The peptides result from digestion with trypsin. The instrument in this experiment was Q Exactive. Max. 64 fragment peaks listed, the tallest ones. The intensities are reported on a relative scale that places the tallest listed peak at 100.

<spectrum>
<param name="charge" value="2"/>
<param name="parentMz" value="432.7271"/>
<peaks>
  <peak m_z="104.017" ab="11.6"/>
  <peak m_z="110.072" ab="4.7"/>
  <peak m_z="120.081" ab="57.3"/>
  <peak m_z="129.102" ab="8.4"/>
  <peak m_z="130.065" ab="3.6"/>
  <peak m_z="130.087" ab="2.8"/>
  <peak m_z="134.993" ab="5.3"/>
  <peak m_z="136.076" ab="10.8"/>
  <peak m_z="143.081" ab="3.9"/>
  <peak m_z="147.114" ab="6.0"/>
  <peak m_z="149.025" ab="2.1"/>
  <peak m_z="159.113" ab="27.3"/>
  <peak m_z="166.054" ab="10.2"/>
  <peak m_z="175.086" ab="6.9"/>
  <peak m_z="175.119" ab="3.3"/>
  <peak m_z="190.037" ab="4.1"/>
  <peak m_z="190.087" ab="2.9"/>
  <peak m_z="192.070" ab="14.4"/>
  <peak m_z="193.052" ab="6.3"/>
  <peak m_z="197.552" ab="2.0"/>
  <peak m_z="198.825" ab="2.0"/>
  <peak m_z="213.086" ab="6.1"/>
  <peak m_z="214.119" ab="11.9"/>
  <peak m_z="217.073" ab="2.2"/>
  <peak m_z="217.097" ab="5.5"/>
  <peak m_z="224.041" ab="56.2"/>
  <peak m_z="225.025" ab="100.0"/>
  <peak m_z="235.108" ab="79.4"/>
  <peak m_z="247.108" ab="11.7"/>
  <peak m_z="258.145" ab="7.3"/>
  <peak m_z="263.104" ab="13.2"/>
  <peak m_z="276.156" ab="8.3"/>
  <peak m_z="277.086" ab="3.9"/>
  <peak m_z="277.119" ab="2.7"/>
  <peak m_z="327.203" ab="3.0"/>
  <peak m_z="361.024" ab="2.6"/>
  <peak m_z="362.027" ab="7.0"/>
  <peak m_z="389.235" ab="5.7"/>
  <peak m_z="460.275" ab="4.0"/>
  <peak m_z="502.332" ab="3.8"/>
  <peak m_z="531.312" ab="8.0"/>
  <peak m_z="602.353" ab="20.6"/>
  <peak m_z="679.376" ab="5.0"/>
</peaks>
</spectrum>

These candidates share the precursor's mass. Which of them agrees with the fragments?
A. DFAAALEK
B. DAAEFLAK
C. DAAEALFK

The answer is A.

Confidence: confident, 99%
Peak annotations: 120.081 (imm(F)), 129.102 (y(1)-H2O), 130.087 (y(1)-NH3), 147.114 (y(1)), 214.119 (AAA internal), 235.108 (a(2)), 258.145 (y(2)-H2O), 263.104 (b(2)), 276.156 (y(2)), 327.203 (AAAL internal), 389.235 (y(3)), 460.275 (y(4)), 531.312 (y(5)), 602.353 (y(6))